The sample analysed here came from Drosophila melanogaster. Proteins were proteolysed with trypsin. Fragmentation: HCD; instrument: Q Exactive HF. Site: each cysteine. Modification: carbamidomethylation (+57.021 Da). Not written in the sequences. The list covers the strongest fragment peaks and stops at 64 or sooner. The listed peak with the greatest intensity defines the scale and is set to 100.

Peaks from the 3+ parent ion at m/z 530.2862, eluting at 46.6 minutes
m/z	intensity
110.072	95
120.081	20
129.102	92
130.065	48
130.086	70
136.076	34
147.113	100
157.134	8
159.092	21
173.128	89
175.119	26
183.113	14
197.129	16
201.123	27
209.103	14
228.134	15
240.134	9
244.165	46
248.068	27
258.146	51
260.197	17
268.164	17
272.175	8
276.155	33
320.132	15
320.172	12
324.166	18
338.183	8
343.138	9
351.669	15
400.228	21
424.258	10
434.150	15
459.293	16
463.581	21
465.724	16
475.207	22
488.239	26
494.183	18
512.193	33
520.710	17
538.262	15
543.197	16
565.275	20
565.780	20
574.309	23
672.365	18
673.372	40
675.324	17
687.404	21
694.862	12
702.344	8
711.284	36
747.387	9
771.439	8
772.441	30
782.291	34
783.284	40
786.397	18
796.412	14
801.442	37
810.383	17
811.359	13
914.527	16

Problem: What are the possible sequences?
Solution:
- SLHAEHLNIDQALK, 0.99

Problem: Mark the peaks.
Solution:
y1	147.113
y2	260.197
y4	459.293
y6	687.404
y7	801.442
y8	914.527
y12 2+	694.862
y12 3+	463.581
b2	201.123
b3	338.183
b5	538.262
b6	675.324
b10 2+	565.780
y1-H2O	129.102
y1-NH3	130.086
b2-H2O	183.113
b3-H2O	320.172
a2	173.128
int(HAEH)	475.207
Imm-H	110.072